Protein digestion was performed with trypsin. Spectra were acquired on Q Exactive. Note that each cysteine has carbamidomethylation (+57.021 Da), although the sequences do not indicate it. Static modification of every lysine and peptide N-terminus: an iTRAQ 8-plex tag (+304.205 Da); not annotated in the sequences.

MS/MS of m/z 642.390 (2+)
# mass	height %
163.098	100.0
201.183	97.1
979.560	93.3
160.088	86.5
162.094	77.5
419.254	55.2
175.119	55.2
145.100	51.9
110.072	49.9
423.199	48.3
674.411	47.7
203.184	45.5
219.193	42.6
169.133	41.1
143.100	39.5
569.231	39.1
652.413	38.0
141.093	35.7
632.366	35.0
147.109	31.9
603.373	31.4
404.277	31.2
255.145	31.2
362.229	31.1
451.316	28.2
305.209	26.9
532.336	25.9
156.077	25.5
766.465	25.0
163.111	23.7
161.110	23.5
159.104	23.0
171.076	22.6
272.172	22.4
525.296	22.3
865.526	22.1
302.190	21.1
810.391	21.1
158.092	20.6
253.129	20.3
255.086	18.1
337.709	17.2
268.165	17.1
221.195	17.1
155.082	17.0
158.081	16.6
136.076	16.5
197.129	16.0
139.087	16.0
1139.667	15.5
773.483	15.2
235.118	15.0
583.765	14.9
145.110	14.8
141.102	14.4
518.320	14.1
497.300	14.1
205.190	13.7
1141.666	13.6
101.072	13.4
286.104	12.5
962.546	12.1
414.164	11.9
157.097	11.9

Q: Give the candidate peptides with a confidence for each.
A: NVNPVALPR
Confidence: near certain

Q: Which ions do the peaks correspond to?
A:
- b(1), 419.254
- y(1), 175.119
- y(6), 652.413
- b(3), 632.366
- y(2)-NH3, 255.145
- y(2), 272.172
- y(8), 865.526
- y(1)-NH3, 158.092
- b(2), 518.320

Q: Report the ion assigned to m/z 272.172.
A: Ion y(2) is the peak at m/z 272.172: the last 2 residues (PR), charge 1+.

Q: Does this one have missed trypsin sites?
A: It has none.

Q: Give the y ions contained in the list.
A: y1, y2, y6 and y8.

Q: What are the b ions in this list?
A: b1, b2 and b3.